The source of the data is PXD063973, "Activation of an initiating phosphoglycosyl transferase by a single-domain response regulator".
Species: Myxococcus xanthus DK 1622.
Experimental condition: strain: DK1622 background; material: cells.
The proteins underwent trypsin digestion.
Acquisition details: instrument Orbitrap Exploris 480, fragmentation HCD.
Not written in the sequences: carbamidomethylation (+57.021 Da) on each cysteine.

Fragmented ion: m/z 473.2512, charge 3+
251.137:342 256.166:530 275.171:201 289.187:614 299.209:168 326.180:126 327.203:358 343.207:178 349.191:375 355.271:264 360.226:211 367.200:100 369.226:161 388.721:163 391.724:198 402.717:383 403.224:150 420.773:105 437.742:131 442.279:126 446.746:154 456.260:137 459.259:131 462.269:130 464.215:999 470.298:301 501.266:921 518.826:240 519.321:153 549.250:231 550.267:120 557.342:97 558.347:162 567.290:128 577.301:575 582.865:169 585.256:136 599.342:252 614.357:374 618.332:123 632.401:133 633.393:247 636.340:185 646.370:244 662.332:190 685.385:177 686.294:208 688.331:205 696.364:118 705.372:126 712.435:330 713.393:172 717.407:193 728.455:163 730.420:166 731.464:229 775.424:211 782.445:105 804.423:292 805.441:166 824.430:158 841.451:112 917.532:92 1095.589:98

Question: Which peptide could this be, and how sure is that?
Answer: KLLDENQLDMAK, confident, 99%

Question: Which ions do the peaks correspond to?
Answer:
- 349.191: y3
- 355.271: b3
- 464.215: y4
- 470.298: b4
- 577.301: y5
- 599.342: b5
- 688.331: y6-NH3
- 696.364: b6-NH3
- 705.372: y6
- 713.393: b6
- 824.430: b7-NH3
- 841.451: b7

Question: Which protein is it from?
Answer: FHA domain protein (MXAN_4648, Q1D3F9), residues 349 to 360.

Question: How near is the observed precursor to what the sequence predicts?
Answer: The calculated m/z is 473.2500, so the error is +2.5 ppm.